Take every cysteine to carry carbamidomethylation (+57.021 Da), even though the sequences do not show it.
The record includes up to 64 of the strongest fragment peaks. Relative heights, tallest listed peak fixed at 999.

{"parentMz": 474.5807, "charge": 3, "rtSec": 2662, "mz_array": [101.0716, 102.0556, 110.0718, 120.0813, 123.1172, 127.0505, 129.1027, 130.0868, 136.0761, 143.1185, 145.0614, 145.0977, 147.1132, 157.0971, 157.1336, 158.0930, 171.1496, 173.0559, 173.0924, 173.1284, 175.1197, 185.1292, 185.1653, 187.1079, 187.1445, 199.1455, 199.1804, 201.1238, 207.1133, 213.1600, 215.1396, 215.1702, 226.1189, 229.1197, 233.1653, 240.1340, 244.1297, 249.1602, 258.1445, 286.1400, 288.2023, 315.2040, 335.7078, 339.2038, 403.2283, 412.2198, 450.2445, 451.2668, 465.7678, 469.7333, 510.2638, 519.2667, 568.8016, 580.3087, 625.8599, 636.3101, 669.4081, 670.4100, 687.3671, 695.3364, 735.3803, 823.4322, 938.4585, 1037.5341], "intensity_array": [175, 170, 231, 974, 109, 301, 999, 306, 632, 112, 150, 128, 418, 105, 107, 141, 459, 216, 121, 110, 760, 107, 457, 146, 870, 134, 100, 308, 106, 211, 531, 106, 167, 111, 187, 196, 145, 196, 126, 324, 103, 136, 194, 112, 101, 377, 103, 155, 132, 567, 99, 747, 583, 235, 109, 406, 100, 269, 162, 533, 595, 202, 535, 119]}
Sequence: GDIVVDKDEYIR [near certain]
Mods: none; Calculated monoisotopic mass: 1420.7198 Da; Bond coverage: 10 of 11; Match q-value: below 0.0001; Measured neutral mass: 1420.720 Da
Annotation: 102.0556 -> Imm-E | 136.0761 -> Imm-Y | 145.0614 -> a2 | 158.0930 -> y1-NH3 | 173.0559 -> b2 | 175.1197 -> y1 | 258.1445 -> a3 | 286.1400 -> b3 | 288.2023 -> y2 | 412.2198 -> y6++ | 451.2668 -> y3 | 469.7333 -> y7++ | 510.2638 -> y8-H2O++ | 519.2667 -> y8++ | 568.8016 -> y9++ | 580.3087 -> y4 | 695.3364 -> y5 | 823.4322 -> y6 | 938.4585 -> y7 | 1037.5341 -> y8

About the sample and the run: Proteins were subjected to digestion with trypsin. Fragmentation was carried out by HCD, with Q Exactive HF-X as the instrument.